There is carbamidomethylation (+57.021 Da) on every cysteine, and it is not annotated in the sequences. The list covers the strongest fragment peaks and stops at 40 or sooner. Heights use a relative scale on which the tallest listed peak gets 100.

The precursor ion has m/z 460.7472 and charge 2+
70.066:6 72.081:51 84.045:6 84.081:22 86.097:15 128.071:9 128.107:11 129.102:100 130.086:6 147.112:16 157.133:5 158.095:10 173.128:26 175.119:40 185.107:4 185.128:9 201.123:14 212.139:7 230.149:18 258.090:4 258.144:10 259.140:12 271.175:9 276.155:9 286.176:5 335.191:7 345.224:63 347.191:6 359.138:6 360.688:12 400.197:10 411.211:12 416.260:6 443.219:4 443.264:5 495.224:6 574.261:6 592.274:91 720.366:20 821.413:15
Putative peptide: VTKPCTSK
Probability correct: 0.99
Competing matches: none
Matched intensity: 64%; Cleavages seen: 6 of 7; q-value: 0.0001; From protein: Midkine (Mdk, P12025); Taxon: Mus musculus
Matched peaks: 70.066 is imm(P) | 72.081 is imm(V) | 84.081 is imm(K-NH3) | 129.102 is y1-H2O+ | 130.086 is y1-NH3+ | 147.112 is y1+ | 173.128 is a2+ | 201.123 is b2+ | 212.139 is int(TK-H2O) | 230.149 is int(TK) | 258.090 is int(PC) | 335.191 is y3+ | 359.138 is int(PCT) | 360.688 is y6++ | 411.211 is y7++ | 495.224 is y4+ | 574.261 is y5-H2O+ | 592.274 is y5+ | 720.366 is y6+ | 821.413 is y7+

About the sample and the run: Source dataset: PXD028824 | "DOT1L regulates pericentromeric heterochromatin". Material from Mus musculus was analysed. The study asks how the histone methyltransferase DOT1L promotes transcription of pericentromeric major satellite repeats in mouse embryonic stem cells and embryos. A co-immunoprecipitation of HA-tagged DOT1L from embryonic stem cells was analysed by mass spectrometry to identify interacting proteins such as the chromatin remodeler SMARCA5. The sample: material: embryonic stem cells. Digestion of the proteins employed trypsin. The spectra were recorded on Q Exactive Plus.